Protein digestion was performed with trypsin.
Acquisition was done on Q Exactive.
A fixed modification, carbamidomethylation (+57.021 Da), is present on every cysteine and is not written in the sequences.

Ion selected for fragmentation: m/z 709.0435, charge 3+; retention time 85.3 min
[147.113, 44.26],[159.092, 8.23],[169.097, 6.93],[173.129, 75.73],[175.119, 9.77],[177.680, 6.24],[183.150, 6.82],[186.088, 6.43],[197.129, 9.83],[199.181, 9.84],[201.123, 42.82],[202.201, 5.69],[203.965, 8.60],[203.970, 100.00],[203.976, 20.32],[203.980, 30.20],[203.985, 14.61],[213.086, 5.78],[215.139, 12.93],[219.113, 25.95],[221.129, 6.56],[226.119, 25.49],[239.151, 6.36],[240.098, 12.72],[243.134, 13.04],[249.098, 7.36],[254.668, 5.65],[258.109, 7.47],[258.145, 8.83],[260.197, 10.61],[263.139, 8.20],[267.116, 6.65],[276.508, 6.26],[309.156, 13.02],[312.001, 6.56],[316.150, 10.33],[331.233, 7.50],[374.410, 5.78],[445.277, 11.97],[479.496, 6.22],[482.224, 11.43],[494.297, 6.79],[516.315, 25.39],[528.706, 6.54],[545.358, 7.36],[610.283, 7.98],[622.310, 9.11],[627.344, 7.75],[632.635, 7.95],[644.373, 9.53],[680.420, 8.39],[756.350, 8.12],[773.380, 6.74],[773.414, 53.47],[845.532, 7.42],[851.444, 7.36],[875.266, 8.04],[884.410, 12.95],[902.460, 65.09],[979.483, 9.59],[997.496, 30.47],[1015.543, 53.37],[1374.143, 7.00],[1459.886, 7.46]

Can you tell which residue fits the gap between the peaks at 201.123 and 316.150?
Gap of 115.027 observed, consistent with residue mass 115.027 for aspartate (D).

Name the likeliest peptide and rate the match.
SLDNPQTAGLILEEQANALK (confident, 99%)

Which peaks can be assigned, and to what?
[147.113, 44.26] y1,[159.092, 8.23] unassigned,[169.097, 6.93] unassigned,[173.129, 75.73] a2,[175.119, 9.77] unassigned,[177.680, 6.24] unassigned,[183.150, 6.82] unassigned,[186.088, 6.43] int AN,[197.129, 9.83] unassigned,[199.181, 9.84] unassigned,[201.123, 42.82] b2,[202.201, 5.69] unassigned,[203.965, 8.60] unassigned,[203.970, 100.00] unassigned,[203.976, 20.32] unassigned,[203.980, 30.20] unassigned,[203.985, 14.61] unassigned,[213.086, 5.78] unassigned,[215.139, 12.93] int LE-CO,[219.113, 25.95] unassigned,[221.129, 6.56] unassigned,[226.119, 25.49] int PQ,[239.151, 6.36] unassigned,[240.098, 12.72] int EQ-H2O,[243.134, 13.04] int LE,[249.098, 7.36] unassigned,[254.668, 5.65] unassigned,[258.109, 7.47] int EQ,[258.145, 8.83] unassigned,[260.197, 10.61] y2,[263.139, 8.20] unassigned,[267.116, 6.65] unassigned,[276.508, 6.26] unassigned,[309.156, 13.02] unassigned,[312.001, 6.56] unassigned,[316.150, 10.33] b3,[331.233, 7.50] y3,[374.410, 5.78] unassigned,[445.277, 11.97] y4,[479.496, 6.22] unassigned,[482.224, 11.43] unassigned,[494.297, 6.79] unassigned,[516.315, 25.39] y5,[528.706, 6.54] unassigned,[545.358, 7.36] unassigned,[610.283, 7.98] unassigned,[622.310, 9.11] unassigned,[627.344, 7.75] y6-NH3,[632.635, 7.95] unassigned,[644.373, 9.53] y6,[680.420, 8.39] unassigned,[756.350, 8.12] b7,[773.380, 6.74] unassigned,[773.414, 53.47] y7,[845.532, 7.42] unassigned,[851.444, 7.36] unassigned,[875.266, 8.04] unassigned,[884.410, 12.95] b9,[902.460, 65.09] y8,[979.483, 9.59] b10-H2O,[997.496, 30.47] b10,[1015.543, 53.37] y9,[1374.143, 7.00] unassigned,[1459.886, 7.46] unassigned

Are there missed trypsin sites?
None.

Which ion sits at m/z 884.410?
m/z 884.410 = b9; the first 9 residues (SLDNPQTAG), charge 1+.

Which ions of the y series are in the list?
y1, y2, y3, y4, y5, y6, y7, y8 and y9.

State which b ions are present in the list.
b2, b3, b7, b9 and b10.